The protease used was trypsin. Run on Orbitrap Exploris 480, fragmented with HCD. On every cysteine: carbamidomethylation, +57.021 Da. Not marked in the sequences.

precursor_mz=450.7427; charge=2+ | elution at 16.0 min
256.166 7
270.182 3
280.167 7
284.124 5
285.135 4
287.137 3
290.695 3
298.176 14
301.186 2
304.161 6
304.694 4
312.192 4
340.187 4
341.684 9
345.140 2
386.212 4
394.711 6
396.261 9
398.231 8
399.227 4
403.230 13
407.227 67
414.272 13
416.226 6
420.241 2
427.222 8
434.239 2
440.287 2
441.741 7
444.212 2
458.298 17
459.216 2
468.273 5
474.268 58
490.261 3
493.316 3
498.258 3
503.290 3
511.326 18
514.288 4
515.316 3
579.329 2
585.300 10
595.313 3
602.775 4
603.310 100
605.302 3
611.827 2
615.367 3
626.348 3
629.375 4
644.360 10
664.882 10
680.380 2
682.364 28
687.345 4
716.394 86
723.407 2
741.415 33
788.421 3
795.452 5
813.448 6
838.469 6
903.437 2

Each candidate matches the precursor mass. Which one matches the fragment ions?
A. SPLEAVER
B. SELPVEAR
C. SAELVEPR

Chosen: A (SPLEAVER).

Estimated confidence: 99%
Assigned peaks:
ion	m/z
y2	304.161
y3	403.230
y4	474.268
y5	603.310
y6	716.394
y7	813.448
y7²⁺	407.227
b3	298.176
b4	427.222
b5	498.258
y2-NH3	287.137
y5-H2O	585.300
b3-H2O	280.167
a3	270.182
a4	399.227
prec-H2O²⁺	441.741
internal PLE	340.187
Another precursor seems to contribute: ATKLPPPGEPLTK, 3+, precursor 450.27. Ions: b3 301.186, b4 414.272, y4 458.298, b5 511.326, y6 644.360, y7 741.415, y8 838.469